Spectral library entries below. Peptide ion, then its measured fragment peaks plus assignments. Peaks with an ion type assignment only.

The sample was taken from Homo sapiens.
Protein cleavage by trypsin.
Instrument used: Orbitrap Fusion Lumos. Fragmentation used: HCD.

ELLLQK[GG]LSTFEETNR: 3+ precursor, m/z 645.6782
175.12 <6> [y(1)]
199.18 <13> [LL-CO internal]
215.14 <68> [a(2)]
221.13 <9> [TF-CO internal]
225.12 <13> [b(2)-H2O]
227.18 <12> [LL internal]
242.15 <10> [LQ internal]
243.13 <49> [b(2)]
249.12 <8> [TF internal]
277.12 <8> [FE internal]
289.16 <7> [y(2)]
338.21 <27> [b(3)-H2O]
356.22 <28> [b(3)]
371.20 <7> [QK[GG] internal]
390.21 <21> [y(3)]
398.19 <12> [y(6)^2]
451.29 <11> [b(4)-H2O]
484.29 <24> [LQK[GG] internal]
519.25 <48> [y(4)]
579.35 <7> [b(5)-H2O]
597.37 <21> [LLQK[GG] internal]
630.29 <8> [y(5)-H2O]
631.27 <6> [y(5)-NH3]
648.30 <70> [y(5)]
669.84 <14> [y(10)^2]
724.86 <38> [y(11)-H2O^2]
733.88 <13> [y(11)^2]
790.41 <19> [y(12)^2]
795.37 <57> [y(6)]
846.95 <11> [y(13)^2]
896.41 <48> [y(7)]
965.43 <12> [y(8)-H2O]
966.42 <7> [y(8)-NH3]
983.45 <100> [y(8)]
1096.53 <47> [y(9)]
1338.67 <20> [y(10)]
Confidence in the match: confident

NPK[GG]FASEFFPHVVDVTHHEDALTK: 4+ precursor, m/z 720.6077
248.16 <10> [y(2)]
407.21 <21> [y(7)^2]
432.28 <10> [y(4)]
437.22 <22> [b(3)-NH3]
454.24 <19> [b(3)]
566.63 <43> [y(15)^3]
567.29 <13> [y(10)-NH3^2]
575.80 <15> [y(10)^2]
601.31 <7> [b(4)]
615.66 <8> [y(16)^3]
664.66 <8> [y(17)^3]
676.35 <11> [y(6)]
692.10 <52> [y(23)^4]
692.35 <100> [y(23)^4 M+1]
692.60 <88> [y(23)^4 M+2]
716.35 <13> [parent-NH3^4]
716.61 <15> [parent-NH3^4 M+1]
732.38 <21> [y(13)^2]
736.70 <11> [y(19)^3]
760.37 <19> [y(20)^3]
760.71 <29> [y(20)^3 M+1]
800.91 <20> [y(14)^2]
809.40 <26> [y(21)^3]
813.41 <26> [y(7)]
840.43 <10> [y(15)-H2O^2]
840.91 <9> [y(15)-NH3^2]
849.43 <76> [y(15)^2]
922.46 <15> [y(23)^3]
996.50 <13> [y(17)^2]
1104.54 <9> [y(19)^2]
1105.05 <18> [y(19)^2 M+1]
Confidence in the match: confident